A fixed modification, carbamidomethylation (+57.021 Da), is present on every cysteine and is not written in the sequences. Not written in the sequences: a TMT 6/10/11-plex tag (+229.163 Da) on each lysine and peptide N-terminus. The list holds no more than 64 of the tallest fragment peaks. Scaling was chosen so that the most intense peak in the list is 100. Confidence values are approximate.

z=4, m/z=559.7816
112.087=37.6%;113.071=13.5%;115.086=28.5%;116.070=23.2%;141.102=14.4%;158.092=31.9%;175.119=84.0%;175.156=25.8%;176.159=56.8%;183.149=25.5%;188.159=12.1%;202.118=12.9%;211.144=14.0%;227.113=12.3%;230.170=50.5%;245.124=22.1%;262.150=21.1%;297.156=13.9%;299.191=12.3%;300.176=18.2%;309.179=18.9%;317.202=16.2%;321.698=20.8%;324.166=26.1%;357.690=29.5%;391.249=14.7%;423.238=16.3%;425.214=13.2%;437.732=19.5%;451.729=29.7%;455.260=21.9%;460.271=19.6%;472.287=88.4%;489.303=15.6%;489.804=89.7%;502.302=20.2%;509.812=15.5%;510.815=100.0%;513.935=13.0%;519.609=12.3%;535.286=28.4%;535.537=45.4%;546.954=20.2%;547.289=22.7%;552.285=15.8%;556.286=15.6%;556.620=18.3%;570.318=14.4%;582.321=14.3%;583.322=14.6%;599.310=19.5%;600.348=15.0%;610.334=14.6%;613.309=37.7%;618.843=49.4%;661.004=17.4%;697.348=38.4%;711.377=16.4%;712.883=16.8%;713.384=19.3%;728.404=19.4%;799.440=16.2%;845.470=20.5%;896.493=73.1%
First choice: SGS(+79.97)RDSTPSRPAQQPLSR [medium]; else S(+79.97)GSRDSTPSRPAQQPLSR [very low]
Source protein: Adenomatous polyposis coli protein (APC, P25054); Position in protein: 2302-2319; Species: Homo sapiens; Observed mass: 2235.097 Da
Assignments for the leading candidate:
ion	m/z
y1	175.119
y2	262.150
y4	472.287
y5	600.348
y6	728.404
y7	799.440
y8	896.493
y10^2+	570.318
y11^2+	618.843
y13^2+	712.883
y14^3+	513.935
b1	317.202
y1-NH3	158.092
y2-NH3	245.124
y4-NH3	455.260
y5-NH3	583.322
y6-NH3	711.377
y11-NH3^2+	610.334
b4-H3PO4^2+	300.176
b5-H3PO4^2+	357.690
b7-H3PO4^2+	451.729
precursor-H3PO4^4+	535.286
internal PAQ	297.156
internal PAQQ	425.214
R-NH3 immonium	112.087
intact tag	230.170
precursor-H3PO4^4+ isotope	535.537
y13^2+ isotope	713.384

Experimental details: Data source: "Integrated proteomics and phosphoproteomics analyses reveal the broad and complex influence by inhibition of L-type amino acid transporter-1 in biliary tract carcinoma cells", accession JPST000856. Organism of origin: Homo sapiens. Conditions of this sample: strain: KKU-100; material: biliary tract cancer cells; extract: IMAC phosphopeptide enrichment. The digest was prepared with trypsin. Instrument for these spectra: Q Exactive.